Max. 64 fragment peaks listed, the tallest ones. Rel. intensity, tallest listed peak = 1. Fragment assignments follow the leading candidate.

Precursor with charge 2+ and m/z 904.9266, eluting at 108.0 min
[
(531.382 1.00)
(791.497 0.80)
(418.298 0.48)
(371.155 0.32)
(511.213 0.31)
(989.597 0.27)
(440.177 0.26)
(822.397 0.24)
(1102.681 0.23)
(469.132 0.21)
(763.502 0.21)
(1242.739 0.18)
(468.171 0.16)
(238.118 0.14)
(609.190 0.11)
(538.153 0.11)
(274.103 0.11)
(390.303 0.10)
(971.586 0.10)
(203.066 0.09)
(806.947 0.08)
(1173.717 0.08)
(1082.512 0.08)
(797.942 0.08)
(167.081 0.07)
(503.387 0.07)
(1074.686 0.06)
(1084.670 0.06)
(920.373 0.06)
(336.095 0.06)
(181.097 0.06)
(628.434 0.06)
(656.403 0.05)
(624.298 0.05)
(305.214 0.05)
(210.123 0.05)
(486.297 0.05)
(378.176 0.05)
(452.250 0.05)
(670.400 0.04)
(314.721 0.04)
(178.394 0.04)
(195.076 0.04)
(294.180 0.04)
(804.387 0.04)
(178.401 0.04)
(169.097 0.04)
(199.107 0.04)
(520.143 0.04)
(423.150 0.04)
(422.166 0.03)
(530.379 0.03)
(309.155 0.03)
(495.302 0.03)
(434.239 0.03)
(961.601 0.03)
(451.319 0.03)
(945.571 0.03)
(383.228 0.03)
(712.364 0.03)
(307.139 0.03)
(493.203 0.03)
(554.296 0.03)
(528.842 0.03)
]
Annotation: 469.132 is y4, 418.298 is b1 +[TMTpro]-L, 531.382 is b2 +L, 628.434 is b3 +P, 791.497 is b4 +Y, 989.597 is b6 +PT, 1102.681 is b7 +L, 1173.717 is b8 +A, 203.066 is y2-H3PO4, 274.103 is y3-H3PO4, 371.155 is y4-H3PO4, 538.153 is y5-H3PO4, 609.190 is y6-H3PO4, 920.373 is y9-H3PO4, 971.586 is b6-H2O, 1084.670 is b7-H2O, 1242.739 is b9-H3PO4, 390.303 is a1, 503.387 is a2, 763.502 is a4, 961.601 is a6, 1074.686 is a7, 169.097 is internal PA, 181.097 is internal PT-H2O, 199.107 is internal PT, 336.095 is internal AS[Phospho]P, 383.228 is internal PTLA, 305.214 is whole tag
Best candidate: [TMTpro]-LLPYPTLAS[Phospho]PAS[Phospho]D
Chance of being right: 99%
Mods: a TMTpro tag on the N-terminus, phosphorylation on S9 and phosphorylation on S12; Chemical formula: C70[13C]7H124N14[15N]2O29P2; Calculated mass: 1807.8371 Da; Mass error: +0.9 ppm; Cleavages seen: 8 of 12; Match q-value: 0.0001; Species: Homo sapiens; Measured neutral mass: 1807.839 Da; Residues whose order the peaks leave open: P5-T6, P10-D13

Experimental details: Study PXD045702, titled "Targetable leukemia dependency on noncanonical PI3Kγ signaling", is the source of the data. The sample was prepared from Homo sapiens. Experimental condition: extract: phosphopeptide enrichment (Fe-NTA). Protease used: trypsin. Instrument = Orbitrap Fusion Lumos; fragmentation = HCD.